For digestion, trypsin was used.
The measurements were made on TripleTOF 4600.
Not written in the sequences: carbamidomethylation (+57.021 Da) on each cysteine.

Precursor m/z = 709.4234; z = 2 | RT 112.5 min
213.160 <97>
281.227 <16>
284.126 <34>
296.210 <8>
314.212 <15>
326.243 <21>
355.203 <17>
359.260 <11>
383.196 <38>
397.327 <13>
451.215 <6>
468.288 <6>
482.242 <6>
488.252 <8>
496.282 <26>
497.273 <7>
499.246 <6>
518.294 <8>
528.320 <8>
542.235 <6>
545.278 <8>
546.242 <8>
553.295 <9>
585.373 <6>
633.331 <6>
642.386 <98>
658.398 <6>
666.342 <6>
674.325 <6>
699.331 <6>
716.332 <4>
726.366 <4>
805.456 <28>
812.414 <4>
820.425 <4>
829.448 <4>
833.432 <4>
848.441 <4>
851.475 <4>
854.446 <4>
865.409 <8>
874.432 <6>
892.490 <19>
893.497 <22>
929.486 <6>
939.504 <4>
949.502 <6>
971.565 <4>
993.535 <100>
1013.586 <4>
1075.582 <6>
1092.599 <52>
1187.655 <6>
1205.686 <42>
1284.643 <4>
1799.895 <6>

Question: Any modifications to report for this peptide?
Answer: The answer is no.

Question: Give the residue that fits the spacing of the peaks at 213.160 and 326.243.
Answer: They sit 113.083 apart, and that matches leucine or isoleucine (L/I) (residue mass 113.084).

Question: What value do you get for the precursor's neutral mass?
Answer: The value is 1416.832 Da, the product of (m/z − 1.00728) and 2.

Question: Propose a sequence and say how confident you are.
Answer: VLLVTSYPGEVIK - very strong

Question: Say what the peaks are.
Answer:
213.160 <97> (b2+)
281.227 <16> (unassigned)
284.126 <34> (internal PGE)
296.210 <8> (unassigned)
314.212 <15> (internal LVT)
326.243 <21> (b3+)
355.203 <17> (unassigned)
359.260 <11> (y3+)
383.196 <38> (internal PGEV)
397.327 <13> (unassigned)
451.215 <6> (unassigned)
468.288 <6> (unassigned)
482.242 <6> (unassigned)
488.252 <8> (y9-H2O++)
496.282 <26> (internal PGEVI)
497.273 <7> (y9++)
499.246 <6> (unassigned)
518.294 <8> (unassigned)
528.320 <8> (unassigned)
542.235 <6> (unassigned)
545.278 <8> (unassigned)
546.242 <8> (unassigned)
553.295 <9> (unassigned)
585.373 <6> (unassigned)
633.331 <6> (unassigned)
642.386 <98> (y6+)
658.398 <6> (unassigned)
666.342 <6> (unassigned)
674.325 <6> (unassigned)
699.331 <6> (unassigned)
716.332 <4> (unassigned)
726.366 <4> (unassigned)
805.456 <28> (y7+)
812.414 <4> (unassigned)
820.425 <4> (unassigned)
829.448 <4> (unassigned)
833.432 <4> (unassigned)
848.441 <4> (unassigned)
851.475 <4> (unassigned)
854.446 <4> (unassigned)
865.409 <8> (unassigned)
874.432 <6> (unassigned)
892.490 <19> (y8+)
893.497 <22> (unassigned)
929.486 <6> (unassigned)
939.504 <4> (unassigned)
949.502 <6> (unassigned)
971.565 <4> (unassigned)
993.535 <100> (y9+)
1013.586 <4> (unassigned)
1075.582 <6> (y10-NH3+)
1092.599 <52> (y10+)
1187.655 <6> (y11-H2O+)
1205.686 <42> (y11+)
1284.643 <4> (unassigned)
1799.895 <6> (unassigned)

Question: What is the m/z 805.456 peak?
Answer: Identity of m/z 805.456: y7+ - the last 7 residues (YPGEVIK), charge 1+.

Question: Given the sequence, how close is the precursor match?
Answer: Error +6.6 ppm vs. calculated m/z 709.4187.

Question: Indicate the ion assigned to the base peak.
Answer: Peak at m/z 993.535, assigned y9+: the last 9 residues (TSYPGEVIK), charge 1+.